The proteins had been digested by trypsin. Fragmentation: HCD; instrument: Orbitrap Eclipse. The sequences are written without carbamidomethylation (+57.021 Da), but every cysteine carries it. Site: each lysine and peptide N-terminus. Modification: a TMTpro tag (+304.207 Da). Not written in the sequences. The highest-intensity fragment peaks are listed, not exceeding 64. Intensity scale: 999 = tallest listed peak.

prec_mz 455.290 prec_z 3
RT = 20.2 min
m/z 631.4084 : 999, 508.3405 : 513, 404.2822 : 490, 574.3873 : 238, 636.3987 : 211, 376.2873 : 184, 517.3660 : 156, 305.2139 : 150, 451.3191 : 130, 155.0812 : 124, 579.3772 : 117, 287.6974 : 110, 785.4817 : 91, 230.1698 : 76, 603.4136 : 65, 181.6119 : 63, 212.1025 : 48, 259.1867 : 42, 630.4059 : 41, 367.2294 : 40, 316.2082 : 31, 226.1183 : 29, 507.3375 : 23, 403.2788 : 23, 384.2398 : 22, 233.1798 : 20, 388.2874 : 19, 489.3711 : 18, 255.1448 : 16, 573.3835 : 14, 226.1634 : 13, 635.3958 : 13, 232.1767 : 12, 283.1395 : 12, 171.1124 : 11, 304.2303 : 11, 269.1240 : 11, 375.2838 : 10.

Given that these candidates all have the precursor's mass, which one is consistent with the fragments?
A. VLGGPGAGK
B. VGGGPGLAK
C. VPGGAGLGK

Final answer: A, VLGGPGAGK. Matched b and y ion counts: 11 for A, 3 for B and 4 for C.

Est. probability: 99%
Assignments: 451.3191: y1 | 226.1634: y1²⁺ | 508.3405: y2 | 579.3772: y3 | 636.3987: y4 | 367.2294: y5²⁺ | 404.2822: b1 | 517.3660: b2 | 574.3873: b3 | 631.4084: b4 | 785.4817: b6 | 376.2873: a1 | 489.3711: a2 | 603.4136: a4 | 155.0812: internal GP | 171.1124: internal LG | 212.1025: internal GGP | 226.1183: internal PGA | 269.1240: internal GGPG | 283.1395: internal GPGA | 305.2139: tag ion